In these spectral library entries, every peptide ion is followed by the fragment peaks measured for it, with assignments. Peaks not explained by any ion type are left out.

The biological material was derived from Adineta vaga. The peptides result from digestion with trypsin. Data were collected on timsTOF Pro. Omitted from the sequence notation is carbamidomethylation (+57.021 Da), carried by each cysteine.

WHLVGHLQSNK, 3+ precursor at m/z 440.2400
244.1279 35 y2-NH3
324.1452 46 b2
331.1600 35 y3-NH3
392.2054 29 y7^2
458.2383 61 y4-H2O
459.2221 46 y4-NH3
476.2504 100 y4
566.8166 58 y10^2
572.3102 59 y5-NH3
589.3273 64 y5
702.3845 29 a6
712.3562 82 b6-H2O
726.3993 41 y6
730.3814 32 b6
783.4135 72 y7
882.4852 48 y8
954.5046 39 b8-NH3
Posterior probability: 0.99

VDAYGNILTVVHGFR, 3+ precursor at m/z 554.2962
235.1074 7 int. AY
286.1409 11 b3
322.1859 4 y2
335.1370 13 int. YGN
350.1342 4 int. DAY
379.2063 17 y3
455.7695 5 y8-H2O^2
499.2467 4 y4-NH3
506.2272 3 b5
516.2678 44 y4
578.3353 9 y10^2
615.3354 38 y5
679.8581 7 y12-NH3^2
714.4052 33 y6
715.3826 5 y13-NH3^2
733.3591 6 b7
781.4037 10 y14^2
797.4394 10 y7-H2O
815.4525 100 y7
911.5134 8 y8-NH3
928.5374 88 y8
1041.6132 31 y9
1212.6901 45 y11
1446.7853 21 y13
1561.8098 11 y14
Posterior probability: 0.99

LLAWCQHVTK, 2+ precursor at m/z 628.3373
227.1750 6 b2
248.1605 5 y2
298.2122 5 b3
426.1582 9 int. CQH
484.2894 17 b4
525.2244 11 int. CQHV
595.3200 6 y5-NH3
612.2350 4 int. WCQH
612.3483 13 y5
772.3770 58 b6
881.4489 4 a7
909.4388 7 b7
940.4377 7 y7-H2O
941.4318 9 y7-NH3
958.4562 61 y7
1008.5105 4 b8
1011.4790 5 y8-H2O
1029.4935 100 y8
1142.5823 24 y9
Posterior probability: 0.99

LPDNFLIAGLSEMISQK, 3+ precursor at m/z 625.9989
257.1604 6 y2-H2O
275.1680 3 y2
327.1316 9 int. PDN
362.2052 30 y3
375.2006 3 int. NFL
440.2151 15 b4
474.2006 14 int. PDNF
475.2899 26 y4
559.2885 45 a5
570.2554 19 b5-NH3
587.2838 69 b5
606.3292 46 y5
672.3693 28 a6
683.3376 23 b6-NH3
700.3669 98 b6
735.3711 47 y6
785.4556 14 a7
813.4528 46 b7
822.4030 100 y7
913.5183 6 a9
924.4761 9 b9-NH3
935.4856 9 y8
941.5052 37 b9
974.5018 12 y9-H2O
975.4867 4 y9-NH3
992.5062 26 y9
1045.5302 8 y10-H2O
1054.5835 3 b10
1063.5441 12 y10
1123.6217 4 b11-H2O
Posterior probability: 0.99